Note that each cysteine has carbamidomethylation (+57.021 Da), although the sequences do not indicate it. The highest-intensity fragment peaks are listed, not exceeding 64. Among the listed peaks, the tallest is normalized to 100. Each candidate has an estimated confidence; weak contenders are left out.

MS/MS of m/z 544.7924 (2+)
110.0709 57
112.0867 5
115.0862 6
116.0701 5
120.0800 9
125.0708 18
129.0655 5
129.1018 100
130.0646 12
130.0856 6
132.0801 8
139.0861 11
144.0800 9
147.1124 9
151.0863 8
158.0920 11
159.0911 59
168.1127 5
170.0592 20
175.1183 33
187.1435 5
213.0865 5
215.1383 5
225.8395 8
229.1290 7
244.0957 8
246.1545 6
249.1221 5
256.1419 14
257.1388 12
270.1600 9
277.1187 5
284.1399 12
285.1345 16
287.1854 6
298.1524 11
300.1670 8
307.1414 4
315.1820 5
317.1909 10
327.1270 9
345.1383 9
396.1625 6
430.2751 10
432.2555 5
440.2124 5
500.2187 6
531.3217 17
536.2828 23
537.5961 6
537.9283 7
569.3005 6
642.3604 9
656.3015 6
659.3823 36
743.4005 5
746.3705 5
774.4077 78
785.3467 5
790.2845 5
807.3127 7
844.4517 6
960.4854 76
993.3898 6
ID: KWDQTLAAR
Conf.: 0.99
Competing matches: -
Molecular formula: C48H77N15O14 | Calculated mass: 1087.5774 Da | Error: -6.6 ppm | Bonds covered: 8 of 8 | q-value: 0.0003 | Protein's organism: Homo sapiens | Cleavage: one end was not made by the enzyme
Fragment matches:
110.0709 57 n/a
112.0867 5 R-NH3 immonium
115.0862 6 n/a
116.0701 5 n/a
120.0800 9 n/a
125.0708 18 n/a
129.0655 5 n/a
129.1018 100 n/a
130.0646 12 n/a
130.0856 6 n/a
132.0801 8 n/a
139.0861 11 n/a
144.0800 9 n/a
147.1124 9 n/a
151.0863 8 n/a
158.0920 11 y1-NH3
159.0911 59 W immonium
168.1127 5 n/a
170.0592 20 n/a
175.1183 33 y1
187.1435 5 int. TL-CO
213.0865 5 n/a
215.1383 5 int. TL
225.8395 8 n/a
229.1290 7 y2-NH3
244.0957 8 n/a
246.1545 6 y2
249.1221 5 n/a
256.1419 14 n/a
257.1388 12 n/a
270.1600 9 n/a
277.1187 5 n/a
284.1399 12 n/a
285.1345 16 n/a
287.1854 6 a2
298.1524 11 b2-NH3
300.1670 8 y3-NH3
307.1414 4 n/a
315.1820 5 b2
317.1909 10 y3
327.1270 9 int. DQT-H2O
345.1383 9 int. DQT
396.1625 6 n/a
430.2751 10 y4
432.2555 5 n/a
440.2124 5 n/a
500.2187 6 n/a
531.3217 17 y5
536.2828 23 prec-NH3++
537.5961 6 n/a
537.9283 7 n/a
569.3005 6 n/a
642.3604 9 y6-NH3
656.3015 6 n/a
659.3823 36 y6
743.4005 5 n/a
746.3705 5 n/a
774.4077 78 y7
785.3467 5 n/a
790.2845 5 n/a
807.3127 7 n/a
844.4517 6 n/a
960.4854 76 y8
993.3898 6 n/a

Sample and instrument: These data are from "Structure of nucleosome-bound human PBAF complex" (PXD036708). The specimen is from Homo sapiens. Recorded for this sample: strain: Expi293F; material: purified recombinant PBAF complex bound to acetylated nucleosome; treatment: DSS cross-linking with ADP-BeF3. The digestion used trypsin. The instrument was Q Exactive, and the fragmentation method was HCD.